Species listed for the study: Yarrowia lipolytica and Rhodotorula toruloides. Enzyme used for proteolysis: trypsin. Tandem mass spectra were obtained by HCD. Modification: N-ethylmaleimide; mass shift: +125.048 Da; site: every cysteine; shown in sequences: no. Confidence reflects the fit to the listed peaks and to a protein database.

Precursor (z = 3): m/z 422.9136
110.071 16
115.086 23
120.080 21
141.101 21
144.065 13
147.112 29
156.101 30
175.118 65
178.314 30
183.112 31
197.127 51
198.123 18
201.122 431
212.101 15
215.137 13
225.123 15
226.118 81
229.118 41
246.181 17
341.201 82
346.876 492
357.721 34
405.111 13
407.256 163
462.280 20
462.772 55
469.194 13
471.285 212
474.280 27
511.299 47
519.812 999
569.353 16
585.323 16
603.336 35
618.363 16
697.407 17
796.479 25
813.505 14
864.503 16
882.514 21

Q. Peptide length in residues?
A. Length: 11 residues.

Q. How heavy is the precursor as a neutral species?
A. Neutral mass = 3 × (m/z − 1.00728) = 1265.719 Da.

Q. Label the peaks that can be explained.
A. y1+ +R 175.118; y6++ 357.721; y7+ +V 813.505; y7++ 407.256; y8++ +Q 471.285; y9++ +P 519.812; y9+++ 346.876; b2+ +DI 229.118; y5-NH3+ 569.353; y6-NH3+ 697.407; y7-NH3+ 796.479; y8-NH3++ 462.772; y9-NH3++ 511.299; a2+ 201.122; internal-PQ-CO 198.123; internal-PQ 226.118

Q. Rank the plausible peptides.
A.
  DIPQVQAALRR (99%)